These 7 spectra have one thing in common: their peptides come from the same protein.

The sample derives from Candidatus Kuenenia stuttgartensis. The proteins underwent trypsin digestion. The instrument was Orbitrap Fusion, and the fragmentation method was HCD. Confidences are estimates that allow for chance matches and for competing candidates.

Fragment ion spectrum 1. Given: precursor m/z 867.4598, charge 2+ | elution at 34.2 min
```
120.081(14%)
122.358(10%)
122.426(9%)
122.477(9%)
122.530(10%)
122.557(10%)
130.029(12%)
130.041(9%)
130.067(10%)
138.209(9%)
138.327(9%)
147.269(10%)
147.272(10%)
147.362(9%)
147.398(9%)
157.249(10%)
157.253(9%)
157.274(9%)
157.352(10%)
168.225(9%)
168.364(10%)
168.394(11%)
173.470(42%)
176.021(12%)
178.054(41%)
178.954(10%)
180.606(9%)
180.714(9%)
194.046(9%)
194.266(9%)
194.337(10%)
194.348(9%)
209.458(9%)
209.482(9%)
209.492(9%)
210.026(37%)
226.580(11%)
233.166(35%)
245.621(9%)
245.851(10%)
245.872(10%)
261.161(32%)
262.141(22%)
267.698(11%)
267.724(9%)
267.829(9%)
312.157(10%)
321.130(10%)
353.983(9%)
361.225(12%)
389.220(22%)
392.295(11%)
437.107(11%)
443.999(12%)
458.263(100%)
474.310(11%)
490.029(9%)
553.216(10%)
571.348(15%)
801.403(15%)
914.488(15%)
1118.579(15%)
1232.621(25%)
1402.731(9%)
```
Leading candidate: IFAGINGFLDDIPVDK 0.99
Identified fragments:
| m/z | ion |
|---|---|
| 120.081 | Imm-F |
| 233.166 | a2 |
| 261.161 | b2 |
| 262.141 | y2 |
| 312.157 | int PVD |
| 361.225 | a4 |
| 389.220 | b4 |
| 458.263 | y4 |
| 571.348 | y5 |
| 801.403 | y7 |
| 914.488 | y8 |
| 1118.579 | y10 |
| 1232.621 | y11 |
| 1402.731 | y13 |

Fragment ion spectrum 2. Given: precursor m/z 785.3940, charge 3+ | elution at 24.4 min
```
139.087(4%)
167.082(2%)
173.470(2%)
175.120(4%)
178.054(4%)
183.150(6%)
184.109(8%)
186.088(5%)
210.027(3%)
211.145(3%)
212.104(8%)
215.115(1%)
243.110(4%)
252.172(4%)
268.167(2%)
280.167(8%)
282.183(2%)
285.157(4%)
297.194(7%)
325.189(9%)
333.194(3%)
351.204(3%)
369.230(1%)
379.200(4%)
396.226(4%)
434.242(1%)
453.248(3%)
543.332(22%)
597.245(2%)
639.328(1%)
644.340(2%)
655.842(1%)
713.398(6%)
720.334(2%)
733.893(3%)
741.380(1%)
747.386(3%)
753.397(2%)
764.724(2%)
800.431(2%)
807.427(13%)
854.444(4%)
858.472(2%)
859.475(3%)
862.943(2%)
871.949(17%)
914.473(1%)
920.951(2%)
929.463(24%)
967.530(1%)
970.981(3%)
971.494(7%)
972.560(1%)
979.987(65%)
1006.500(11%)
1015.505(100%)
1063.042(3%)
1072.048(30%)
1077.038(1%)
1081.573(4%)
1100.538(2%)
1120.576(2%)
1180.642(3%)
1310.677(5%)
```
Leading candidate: [Carbamidomethyl]-GPIATDEFRPIEGNSPNVVER 0.85 / other 0.15
Identified fragments:
| m/z | ion |
|---|---|
| 175.120 | y1 |
| 183.150 | int PI-CO |
| 184.109 | a2 |
| 211.145 | int PI |
| 212.104 | b2 |
| 282.183 | int PIA |
| 297.194 | a3 |
| 325.189 | b3 |
| 396.226 | b4 |
| 655.842 | y12^2+ |
| 713.398 | y6 |
| 733.893 | y13^2+ |
| 747.386 | y20^3+ |
| 800.431 | y7 |
| 807.427 | y14^2+ |
| 862.943 | y15-H2O^2+ |
| 871.949 | y15^2+ |
| 914.473 | y8 |
| 920.951 | y16-NH3^2+ |
| 929.463 | y16^2+ |
| 970.981 | y17-H2O^2+ |
| 971.494 | y9 |
| 979.987 | y17^2+ |
| 1006.500 | y18-H2O^2+ |
| 1015.505 | y18^2+ |
| 1063.042 | y19-H2O^2+ |
| 1072.048 | y19^2+ |
| 1100.538 | y10 |
| 1120.576 | y20^2+ |
| 1310.677 | y12 |

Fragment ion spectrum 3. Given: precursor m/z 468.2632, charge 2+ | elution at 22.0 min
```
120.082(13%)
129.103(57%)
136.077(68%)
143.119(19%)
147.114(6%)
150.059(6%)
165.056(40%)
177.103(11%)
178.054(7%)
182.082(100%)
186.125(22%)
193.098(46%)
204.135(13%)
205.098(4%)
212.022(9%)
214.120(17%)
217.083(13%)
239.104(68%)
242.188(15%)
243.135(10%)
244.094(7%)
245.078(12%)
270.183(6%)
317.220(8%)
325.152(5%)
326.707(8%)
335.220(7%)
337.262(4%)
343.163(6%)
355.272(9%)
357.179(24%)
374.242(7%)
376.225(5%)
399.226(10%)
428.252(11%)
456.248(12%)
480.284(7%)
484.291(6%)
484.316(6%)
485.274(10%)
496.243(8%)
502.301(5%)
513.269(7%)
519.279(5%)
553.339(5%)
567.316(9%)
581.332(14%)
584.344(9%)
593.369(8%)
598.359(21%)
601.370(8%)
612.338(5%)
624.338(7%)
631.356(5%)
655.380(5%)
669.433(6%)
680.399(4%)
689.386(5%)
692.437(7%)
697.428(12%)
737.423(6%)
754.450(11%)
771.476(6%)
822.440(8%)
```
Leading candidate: LKLENVGY 0.99
Identified fragments:
| m/z | ion |
|---|---|
| 136.077 | Imm-Y |
| 182.082 | y1 |
| 239.104 | y2 |
| 242.188 | b2 |
| 325.152 | int ENV-H2O |
| 337.262 | b3-H2O |
| 343.163 | int ENV |
| 355.272 | b3 |
| 357.179 | int LEN |
| 456.248 | int LENV |
| 484.316 | b4 |
| 485.274 | int KLEN |
| 581.332 | b5-NH3 |
| 598.359 | b5 |
| 669.433 | a6 |
| 680.399 | b6-NH3 |
| 697.428 | b6 |
| 737.423 | b7-NH3 |
| 754.450 | b7 |
| 822.440 | y7 |

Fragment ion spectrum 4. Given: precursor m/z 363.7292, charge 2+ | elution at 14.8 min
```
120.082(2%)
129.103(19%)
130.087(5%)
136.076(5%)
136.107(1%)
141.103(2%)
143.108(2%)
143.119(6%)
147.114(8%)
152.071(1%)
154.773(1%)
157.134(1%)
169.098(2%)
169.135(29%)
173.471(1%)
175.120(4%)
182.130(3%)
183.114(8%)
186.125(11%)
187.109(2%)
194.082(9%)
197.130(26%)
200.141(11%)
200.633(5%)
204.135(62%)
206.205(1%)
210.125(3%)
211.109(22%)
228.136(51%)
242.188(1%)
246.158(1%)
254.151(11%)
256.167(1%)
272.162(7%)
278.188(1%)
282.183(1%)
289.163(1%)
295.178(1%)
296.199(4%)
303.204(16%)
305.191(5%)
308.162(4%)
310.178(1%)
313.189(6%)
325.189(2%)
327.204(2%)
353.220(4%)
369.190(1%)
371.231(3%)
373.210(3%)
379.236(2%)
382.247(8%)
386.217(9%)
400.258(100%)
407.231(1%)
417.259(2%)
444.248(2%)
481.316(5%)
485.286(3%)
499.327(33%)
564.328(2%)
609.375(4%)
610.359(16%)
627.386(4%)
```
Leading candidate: VQVPVGK 0.99
Identified fragments:
| m/z | ion |
|---|---|
| 129.103 | y1-H2O |
| 130.087 | y1-NH3 |
| 147.114 | y1 |
| 169.135 | int VP-CO |
| 186.125 | y2-H2O |
| 187.109 | y2-NH3 |
| 197.130 | int VP |
| 200.141 | a2 |
| 200.633 | y4^2+ |
| 204.135 | y2 |
| 210.125 | b2-H2O |
| 211.109 | b2-NH3 |
| 228.136 | b2 |
| 254.151 | int PVG |
| 296.199 | int VPV |
| 303.204 | y3 |
| 310.178 | b3-NH3 |
| 325.189 | int QVP |
| 327.204 | b3 |
| 353.220 | int VPVG |
| 382.247 | y4-H2O |
| 400.258 | y4 |
| 407.231 | b4-NH3 |
| 499.327 | y5 |
| 610.359 | y6-NH3 |
| 627.386 | y6 |

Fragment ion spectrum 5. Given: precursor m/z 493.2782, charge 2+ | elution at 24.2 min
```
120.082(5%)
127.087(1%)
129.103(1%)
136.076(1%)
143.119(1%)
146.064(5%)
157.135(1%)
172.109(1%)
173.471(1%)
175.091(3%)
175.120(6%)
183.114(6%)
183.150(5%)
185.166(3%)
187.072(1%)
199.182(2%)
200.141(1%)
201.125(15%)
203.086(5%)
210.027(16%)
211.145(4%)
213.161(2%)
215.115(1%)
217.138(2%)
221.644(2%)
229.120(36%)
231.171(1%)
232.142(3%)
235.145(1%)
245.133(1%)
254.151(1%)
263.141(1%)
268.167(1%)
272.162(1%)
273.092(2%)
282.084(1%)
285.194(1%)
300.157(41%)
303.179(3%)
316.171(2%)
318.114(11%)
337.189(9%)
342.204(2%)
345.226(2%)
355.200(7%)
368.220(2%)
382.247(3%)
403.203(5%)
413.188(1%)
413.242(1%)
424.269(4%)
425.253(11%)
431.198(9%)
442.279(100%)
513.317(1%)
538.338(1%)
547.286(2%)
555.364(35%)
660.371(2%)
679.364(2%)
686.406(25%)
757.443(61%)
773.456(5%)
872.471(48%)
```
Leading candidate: IDAMIPIGR 0.99
Identified fragments:
| m/z | ion |
|---|---|
| 175.091 | int AM-CO |
| 175.120 | y1 |
| 183.150 | int IP-CO |
| 187.072 | int DA |
| 201.125 | a2 |
| 203.086 | int AM |
| 211.145 | int IP |
| 215.115 | y2-NH3 |
| 217.138 | int MI-CO |
| 221.644 | y4^2+ |
| 229.120 | b2 |
| 232.142 | y2 |
| 245.133 | int MI |
| 268.167 | int PIG |
| 272.162 | a3 |
| 300.157 | b3 |
| 316.171 | int AMI |
| 318.114 | int DAM |
| 345.226 | y3 |
| 403.203 | a4 |
| 413.188 | b4-H2O |
| 424.269 | y4-H2O |
| 425.253 | y4-NH3 |
| 431.198 | b4 |
| 442.279 | y4 |
| 538.338 | y5-NH3 |
| 555.364 | y5 |
| 686.406 | y6 |
| 757.443 | y7 |
| 872.471 | y8 |

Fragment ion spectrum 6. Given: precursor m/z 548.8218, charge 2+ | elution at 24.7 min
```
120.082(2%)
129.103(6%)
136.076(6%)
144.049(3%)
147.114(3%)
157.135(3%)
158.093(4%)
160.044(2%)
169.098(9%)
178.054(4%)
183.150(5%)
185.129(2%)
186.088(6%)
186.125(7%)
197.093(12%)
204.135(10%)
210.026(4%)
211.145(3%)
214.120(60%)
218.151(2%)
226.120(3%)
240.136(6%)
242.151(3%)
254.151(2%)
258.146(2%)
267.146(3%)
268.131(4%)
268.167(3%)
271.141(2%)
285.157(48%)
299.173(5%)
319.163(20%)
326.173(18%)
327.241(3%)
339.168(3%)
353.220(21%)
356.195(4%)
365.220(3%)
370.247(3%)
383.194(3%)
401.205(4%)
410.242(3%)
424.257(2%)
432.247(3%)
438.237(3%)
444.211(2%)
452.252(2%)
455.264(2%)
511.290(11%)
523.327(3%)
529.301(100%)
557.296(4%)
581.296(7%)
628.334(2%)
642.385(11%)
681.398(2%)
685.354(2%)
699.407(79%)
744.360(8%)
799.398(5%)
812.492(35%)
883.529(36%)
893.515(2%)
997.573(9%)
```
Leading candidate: VNALGLPIDGK 0.99
Identified fragments:
| m/z | ion |
|---|---|
| 129.103 | y1-H2O |
| 147.114 | y1 |
| 157.135 | int AL-CO |
| 158.093 | int NA-CO |
| 183.150 | int LP-CO |
| 185.129 | int AL |
| 186.088 | int NA |
| 186.125 | a2 |
| 197.093 | b2-NH3 |
| 204.135 | y2 |
| 211.145 | int LP |
| 214.120 | b2 |
| 242.151 | int ALG |
| 267.146 | b3-H2O |
| 268.131 | b3-NH3 |
| 268.167 | int GLP |
| 285.157 | b3 |
| 299.173 | int NAL |
| 319.163 | y3 |
| 326.173 | int PID |
| 356.195 | int NALG |
| 383.194 | int PIDG |
| 432.247 | y4 |
| 438.237 | b5-NH3 |
| 455.264 | b5 |
| 511.290 | y5-H2O |
| 529.301 | y5 |
| 642.385 | y6 |
| 681.398 | y7-H2O |
| 699.407 | y7 |
| 812.492 | y8 |
| 883.529 | y9 |
| 893.515 | b9 |
| 997.573 | y10 |

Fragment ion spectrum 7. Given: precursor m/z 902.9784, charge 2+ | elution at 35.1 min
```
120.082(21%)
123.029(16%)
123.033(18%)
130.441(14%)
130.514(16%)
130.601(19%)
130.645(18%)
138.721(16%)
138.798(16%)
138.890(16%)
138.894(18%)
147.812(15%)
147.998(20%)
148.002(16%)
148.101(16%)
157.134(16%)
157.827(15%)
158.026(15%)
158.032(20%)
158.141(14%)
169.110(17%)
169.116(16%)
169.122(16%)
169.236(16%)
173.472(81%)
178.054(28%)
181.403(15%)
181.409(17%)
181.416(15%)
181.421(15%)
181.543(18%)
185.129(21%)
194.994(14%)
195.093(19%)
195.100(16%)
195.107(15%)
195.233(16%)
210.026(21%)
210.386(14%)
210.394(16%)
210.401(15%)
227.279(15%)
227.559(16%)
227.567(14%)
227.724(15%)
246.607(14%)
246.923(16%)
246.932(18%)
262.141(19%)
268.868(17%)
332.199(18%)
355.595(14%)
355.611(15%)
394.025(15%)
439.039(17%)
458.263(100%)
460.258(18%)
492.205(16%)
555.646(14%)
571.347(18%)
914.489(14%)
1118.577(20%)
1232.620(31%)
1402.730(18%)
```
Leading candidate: AIFAGINGFLDDIPVDK 0.99
Identified fragments:
| m/z | ion |
|---|---|
| 120.082 | Imm-F |
| 157.134 | a2 |
| 185.129 | b2 |
| 262.141 | y2 |
| 332.199 | b3 |
| 458.263 | y4 |
| 460.258 | b5 |
| 571.347 | y5 |
| 914.489 | y8 |
| 1118.577 | y10 |
| 1232.620 | y11 |
| 1402.730 | y13 |

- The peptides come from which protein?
  ATP synthase subunit alpha (atpA, Q1Q3H2, Kuenenia stuttgartiensis).

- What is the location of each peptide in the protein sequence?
  LKLENVGY (23-30), VQVPVGK (95-101), VNALGLPIDGK (108-118), GPIATDEFRPIEGNSPNVVER (119-139), IDAMIPIGR (153-161), AIFAGINGFLDDIPVDK (436-452), IFAGINGFLDDIPVDK (437-452).

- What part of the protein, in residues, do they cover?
  covered=73; length=504 residues; coverage=14%